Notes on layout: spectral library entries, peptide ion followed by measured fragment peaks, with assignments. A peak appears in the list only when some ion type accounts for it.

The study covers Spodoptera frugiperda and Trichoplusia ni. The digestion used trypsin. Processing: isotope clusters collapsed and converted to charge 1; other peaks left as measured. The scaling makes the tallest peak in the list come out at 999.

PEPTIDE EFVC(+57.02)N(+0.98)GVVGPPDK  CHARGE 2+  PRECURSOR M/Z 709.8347
120.081 61 immonium F
129.102 43 y1-H2O
130.086 26 y1-NH3
133.043 129 immonium C(cam)
155.082 34 int(GP)
249.123 563 a2
259.107 179 b2-H2O
277.118 525 b2
333.087 39 int(C(+57.02)N(+0.98)G)
358.176 41 b3-H2O
359.190 49 y3
432.155 53 int(VC(+57.02)N(+0.98)G)
438.233 39 y4-H2O
456.245 488 y4
513.267 884 y5
522.246 67 y10²⁺
612.340 318 y6
768.430 204 y8
883.452 870 y9
1026.467 65 y10-NH3
1043.482 999 y10
1140.515 64 b11-NH3
1142.559 152 y11
Estimated confidence: 0.99

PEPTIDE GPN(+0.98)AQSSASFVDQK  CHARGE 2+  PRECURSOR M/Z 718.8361
120.081 42 immonium F
127.087 408 a2
129.103 153 y1-H2O
130.086 88 y1-NH3
141.066 23 int(SA-H2O)
147.113 224 y1
155.082 173 b2
159.077 501 int(SA)
213.087 78 int(PN(+0.98))
235.108 41 int(SF)
244.095 25 int(DQ)
257.161 216 y2-H2O
258.145 392 y2-NH3
270.109 110 b3
275.171 393 y2
284.125 116 int(PN(+0.98)A)
313.150 174 a4
341.146 198 b4
390.198 408 y3
412.186 85 int(PN(+0.98)AQ)
449.207 27 int(SFVD)
451.193 42 b5-H2O
452.180 47 b5-NH3
469.206 114 b5
489.266 197 y4
556.241 39 b6
636.337 147 y5
643.275 28 b7
681.818 46 y13-NH3²⁺
690.325 245 y13²⁺
714.308 27 b8
723.373 313 y6
783.331 38 b9-H2O
794.408 217 y7
801.337 34 b9
864.421 25 y8-NH3
881.437 444 y8
948.409 33 b10
950.447 42 y9-H2O
968.468 999 y9
1047.484 39 b11
1078.526 111 y10-H2O
1079.508 431 y10-NH3
1096.527 640 y10
1162.506 116 b12
1167.562 244 y11
1265.571 39 y12-NH3
1282.598 627 y12
Estimated confidence: 0.99

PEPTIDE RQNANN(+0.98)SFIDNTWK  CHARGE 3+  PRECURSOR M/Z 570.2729
120.081 439 immonium F
129.102 22 y1-H2O
130.086 21 y1-NH3
147.113 68 y1
159.092 47 immonium W
186.087 20 int(NA)
207.113 56 int(SF-CO)
229.119 15 int(ID)
230.079 21 int(NN(+0.98))
235.107 12 int(SF)
285.167 93 b2
292.650 19 b5²⁺
313.114 19 int(DNT-H2O)
331.125 89 int(DNT)
333.193 155 y2
341.155 18 b6-H2O²⁺
384.676 22 b7-H2O²⁺
385.165 14 b7-NH3²⁺
388.704 18 y6²⁺
393.679 17 b7²⁺
399.210 309 b3
416.230 18 y3-H2O
434.242 78 y3
442.252 130 a4
444.207 70 int(IDNT)
462.239 16 y7²⁺
470.247 340 b4
531.254 17 y4-NH3
548.284 176 y4
556.295 20 a5
567.263 51 b5-NH3
572.269 86 b10-H2O²⁺
584.287 519 b5
645.299 41 y5-H2O
646.288 57 y5-NH3
663.309 999 y5
682.294 67 b6-NH3
699.317 319 b6
758.379 241 y6-H2O
759.365 64 y6-NH3
768.341 262 b7-H2O
769.331 154 b7-NH3
776.394 876 y6
786.350 554 b7
915.403 64 b8-H2O
916.398 137 b8-NH3
923.461 551 y7
933.419 337 b8
1010.492 200 y8
1125.520 112 y9
Estimated confidence: 0.99

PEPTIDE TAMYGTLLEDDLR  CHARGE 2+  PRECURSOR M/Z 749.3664
136.076 389 immonium Y
145.098 178 a2
173.092 837 b2
175.120 177 y1
227.176 212 int(LL)
288.204 920 y2
647.307 235 y5
760.388 360 y6
1031.545 999 y9
1194.599 697 y10
Estimated confidence: 0.99

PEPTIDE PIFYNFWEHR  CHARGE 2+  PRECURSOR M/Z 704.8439
120.081 118 immonium F
136.076 67 immonium Y
159.091 16 immonium W
175.119 112 y1
183.149 518 a2
211.144 288 b2
312.178 128 y2
358.214 94 b3
441.217 28 y3
599.778 31 y8²⁺
627.300 90 y4
774.370 135 y5
871.388 33 y6-NH3
888.412 321 y6
1051.479 480 y7
1181.511 66 y8-NH3
1198.546 999 y8
1311.626 92 y9
Estimated confidence: 0.99